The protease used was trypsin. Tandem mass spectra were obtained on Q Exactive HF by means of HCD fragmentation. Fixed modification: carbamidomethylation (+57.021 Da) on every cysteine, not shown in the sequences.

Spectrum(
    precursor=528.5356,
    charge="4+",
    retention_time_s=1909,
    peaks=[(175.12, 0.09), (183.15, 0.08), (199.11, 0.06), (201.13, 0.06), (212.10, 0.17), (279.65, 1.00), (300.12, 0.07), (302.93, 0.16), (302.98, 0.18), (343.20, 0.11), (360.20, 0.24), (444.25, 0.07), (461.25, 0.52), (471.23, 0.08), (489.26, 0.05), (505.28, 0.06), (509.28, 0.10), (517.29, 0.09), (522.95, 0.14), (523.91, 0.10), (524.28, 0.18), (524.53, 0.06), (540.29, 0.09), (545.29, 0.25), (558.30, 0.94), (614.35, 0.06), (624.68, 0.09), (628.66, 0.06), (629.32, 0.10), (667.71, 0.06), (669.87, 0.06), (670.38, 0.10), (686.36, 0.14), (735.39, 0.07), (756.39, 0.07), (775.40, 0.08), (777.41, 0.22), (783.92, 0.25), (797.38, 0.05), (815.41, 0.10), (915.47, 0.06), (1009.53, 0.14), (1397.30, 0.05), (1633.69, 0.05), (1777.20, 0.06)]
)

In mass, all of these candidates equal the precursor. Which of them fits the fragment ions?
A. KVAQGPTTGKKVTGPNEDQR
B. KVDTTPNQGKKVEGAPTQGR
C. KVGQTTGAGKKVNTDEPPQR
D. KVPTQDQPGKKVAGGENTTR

Answer B: KVDTTPNQGKKVEGAPTQGR. Per candidate, the matched b and y ions number 2 for A, 18 for B, 2 for C and 3 for D.

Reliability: almost certain, 99%
Matched peaks: 279.65 y5²⁺, 558.30 y5, 461.25 y4, 783.92 y15²⁺, 545.29 b5, 360.20 y3, 777.41 b15²⁺, 524.28 parent-NH3⁴⁺, 212.10 int PN, 522.95 y15³⁺, 686.36 y7, 343.20 b3, 815.41 y8, 540.29 y5-H2O, 175.12 y1, 775.40 y15-NH3²⁺, 471.23 b9²⁺, 756.39 b7, 444.25 b4, 735.39 y14²⁺, 614.35 y12²⁺, 199.11 int TP, 628.66 y18³⁺, 669.87 y13-NH3²⁺, 797.38 y8-H2O